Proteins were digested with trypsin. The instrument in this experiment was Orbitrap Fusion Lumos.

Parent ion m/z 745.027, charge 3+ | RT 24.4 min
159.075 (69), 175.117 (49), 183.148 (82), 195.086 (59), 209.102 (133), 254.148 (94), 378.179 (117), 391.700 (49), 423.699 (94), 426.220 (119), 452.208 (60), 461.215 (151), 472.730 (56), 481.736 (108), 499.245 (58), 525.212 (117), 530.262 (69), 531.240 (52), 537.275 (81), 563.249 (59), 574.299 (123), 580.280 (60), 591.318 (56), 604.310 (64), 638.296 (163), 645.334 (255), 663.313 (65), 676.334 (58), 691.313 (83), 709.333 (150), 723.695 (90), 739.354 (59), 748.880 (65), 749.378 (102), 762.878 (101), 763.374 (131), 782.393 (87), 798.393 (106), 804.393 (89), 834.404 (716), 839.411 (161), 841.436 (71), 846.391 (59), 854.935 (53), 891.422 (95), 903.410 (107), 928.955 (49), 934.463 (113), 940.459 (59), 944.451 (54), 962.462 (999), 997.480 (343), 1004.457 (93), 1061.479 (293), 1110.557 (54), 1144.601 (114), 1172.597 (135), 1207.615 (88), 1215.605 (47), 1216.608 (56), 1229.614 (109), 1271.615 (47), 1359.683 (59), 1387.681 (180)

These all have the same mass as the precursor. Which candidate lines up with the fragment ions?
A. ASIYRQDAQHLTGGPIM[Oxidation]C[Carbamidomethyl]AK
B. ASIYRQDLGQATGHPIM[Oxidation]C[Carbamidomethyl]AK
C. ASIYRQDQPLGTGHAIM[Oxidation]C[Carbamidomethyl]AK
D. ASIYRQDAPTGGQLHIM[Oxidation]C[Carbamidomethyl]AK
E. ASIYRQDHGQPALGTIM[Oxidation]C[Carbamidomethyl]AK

C fits best. Matching b and y ions: 8 for A, 8 for B, 24 for C, 9 for D and 9 for E.

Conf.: 99%
Peak annotations: b2 159.075, int GH 195.086, int HA 209.102, b3-H2O 254.148, y3 378.179, y7-CH4SO^2 391.700, y7^2 423.699, y8^2 452.208, y4-CH4SO 461.215, b8-H2O^2 472.730, b8^2 481.736, y10-CH4SO^2 499.245, y4 525.212, b9^2 530.262, y10^2 531.240, int YRQD 563.249, b5-NH3 574.299, b5 591.318, y5 638.296, y6-CH4SO 645.334, y6 709.333, p-CH4SO^3 723.695, p-NH3^3 739.354, b14^2 762.878, b14^2 M+1 763.374, y7-CH4SO 782.393, b15^2 798.393, b7 834.404, y8-CH4SO 839.411, y7 846.391, b16^2 854.935, y16-NH3^2 891.422, y8 903.410, a8 934.463, y9-CH4SO 940.459, b8-H2O 944.451, b8 962.462, y10-CH4SO 997.480, y9 1004.457, y10 1061.479, a10 1144.601, b10 1172.597, y12-CH4SO 1207.615, b11 1229.614, y12 1271.615, a13 1359.683, b13 1387.681